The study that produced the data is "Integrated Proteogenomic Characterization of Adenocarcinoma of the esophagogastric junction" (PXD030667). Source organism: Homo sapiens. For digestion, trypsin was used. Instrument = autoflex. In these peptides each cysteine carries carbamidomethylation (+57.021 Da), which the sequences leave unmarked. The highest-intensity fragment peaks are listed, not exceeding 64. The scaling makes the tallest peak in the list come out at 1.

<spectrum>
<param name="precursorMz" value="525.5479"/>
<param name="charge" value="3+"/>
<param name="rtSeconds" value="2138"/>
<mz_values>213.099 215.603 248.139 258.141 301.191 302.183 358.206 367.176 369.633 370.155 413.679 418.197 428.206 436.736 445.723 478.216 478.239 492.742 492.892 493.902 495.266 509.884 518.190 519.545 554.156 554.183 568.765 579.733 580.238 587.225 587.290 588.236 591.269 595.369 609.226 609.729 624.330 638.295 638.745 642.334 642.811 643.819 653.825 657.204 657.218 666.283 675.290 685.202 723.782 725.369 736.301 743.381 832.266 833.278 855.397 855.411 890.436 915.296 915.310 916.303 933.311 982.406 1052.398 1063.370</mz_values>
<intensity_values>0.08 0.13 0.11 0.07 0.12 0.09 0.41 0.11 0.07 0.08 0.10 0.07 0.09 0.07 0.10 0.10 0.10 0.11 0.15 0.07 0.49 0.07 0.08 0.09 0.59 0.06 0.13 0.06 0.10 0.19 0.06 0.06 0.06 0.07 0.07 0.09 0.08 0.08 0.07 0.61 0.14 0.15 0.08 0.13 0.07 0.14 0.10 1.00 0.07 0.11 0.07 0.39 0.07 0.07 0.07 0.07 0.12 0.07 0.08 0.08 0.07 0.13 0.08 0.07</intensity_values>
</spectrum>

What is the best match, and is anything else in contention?
RS[Phospho]DDMFTFHGPGK
Confidence: 0.99

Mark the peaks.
[(685.202, "b(5)"), (642.334, "y(6)"), (554.156, "b(4)"), (495.266, "y(5)"), (358.206, "y(4)"), (743.381, "y(7)"), (587.225, "b(5)-H3PO4"), (492.892, "prec-H3PO4 3+"), (657.204, "a(5)"), (568.765, "y(10) 2+"), (982.406, "b(8)-H3PO4"), (890.436, "y(8)"), (301.191, "y(3)"), (248.139, "y(5) 2+"), (725.369, "y(7)-H2O"), (478.239, "y(5)-NH3"), (445.723, "y(8) 2+"), (609.729, "b(9) 2+ isotope"), (519.545, "prec-H2O 3+"), (916.303, "b(7)-NH3"), (915.310, "b(7)-H2O"), (832.266, "b(6)"), (933.311, "b(7)"), (1063.370, "b(8)-NH3"), (609.226, "b(9) 2+")]

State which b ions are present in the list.
b4, b5, b6, b7 and b9.